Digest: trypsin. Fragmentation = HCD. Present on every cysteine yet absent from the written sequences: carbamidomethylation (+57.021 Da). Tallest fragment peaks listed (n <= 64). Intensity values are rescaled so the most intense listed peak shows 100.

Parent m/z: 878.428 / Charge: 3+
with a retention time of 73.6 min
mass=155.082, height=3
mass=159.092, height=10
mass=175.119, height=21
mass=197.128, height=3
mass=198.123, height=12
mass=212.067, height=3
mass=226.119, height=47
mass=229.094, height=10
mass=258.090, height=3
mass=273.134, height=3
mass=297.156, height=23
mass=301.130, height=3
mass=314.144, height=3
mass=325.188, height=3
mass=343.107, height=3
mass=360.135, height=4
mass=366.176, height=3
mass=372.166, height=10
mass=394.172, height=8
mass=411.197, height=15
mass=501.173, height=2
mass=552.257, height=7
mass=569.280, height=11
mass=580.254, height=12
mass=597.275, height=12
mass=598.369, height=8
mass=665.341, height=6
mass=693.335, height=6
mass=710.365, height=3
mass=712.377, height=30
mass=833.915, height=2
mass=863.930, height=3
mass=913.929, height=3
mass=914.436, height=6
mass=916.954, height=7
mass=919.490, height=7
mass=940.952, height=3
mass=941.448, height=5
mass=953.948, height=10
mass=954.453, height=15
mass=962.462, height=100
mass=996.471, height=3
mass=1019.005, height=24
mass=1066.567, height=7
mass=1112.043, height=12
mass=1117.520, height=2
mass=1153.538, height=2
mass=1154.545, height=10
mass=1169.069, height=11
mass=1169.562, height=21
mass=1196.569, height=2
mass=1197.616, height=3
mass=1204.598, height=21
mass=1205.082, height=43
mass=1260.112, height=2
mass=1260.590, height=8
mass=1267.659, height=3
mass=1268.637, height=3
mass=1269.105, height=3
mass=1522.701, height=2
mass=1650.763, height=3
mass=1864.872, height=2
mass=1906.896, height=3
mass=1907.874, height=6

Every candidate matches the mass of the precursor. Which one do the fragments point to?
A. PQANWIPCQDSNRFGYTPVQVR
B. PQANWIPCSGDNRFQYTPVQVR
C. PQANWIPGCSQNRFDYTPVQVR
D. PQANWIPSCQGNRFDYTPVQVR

Candidate A. Totals of matched b and y ions: 16 for A, 14 for B, 13 for C and 13 for D.

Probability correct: 0.99
Fragment matches: 962.462 -> y16^2 | 226.119 -> b2 | 712.377 -> y12^2 | 1019.005 -> y17^2 | 297.156 -> b3 | 175.119 -> y1 | 1169.562 -> y19^2 isotope | 954.453 -> y16-NH3^2 isotope | 411.197 -> b4 | 1112.043 -> y18^2 | 198.123 -> a2 | 597.275 -> b5 | 580.254 -> b5-NH3 | 569.280 -> a5 | 1169.069 -> y19^2 | 159.092 -> imm. W | 953.948 -> y16-NH3^2 | 372.166 -> int(ANW) | 394.172 -> b4-NH3 | 598.369 -> y5 | 919.490 -> y8 | 1066.567 -> y9 | 693.335 -> b6-NH3 | 258.090 -> int(PC) | 301.130 -> int(NW) | 314.144 -> int(QAN) | 913.929 -> y15^2 | 325.188 -> int(PVQ) | 710.365 -> b6 | 197.128 -> int(PV) | 1906.896 -> y16-NH3 | 273.134 -> int(NW-CO) | 501.173 -> int(PCQD) | 1260.112 -> y21-NH3^2 | 833.915 -> y14^2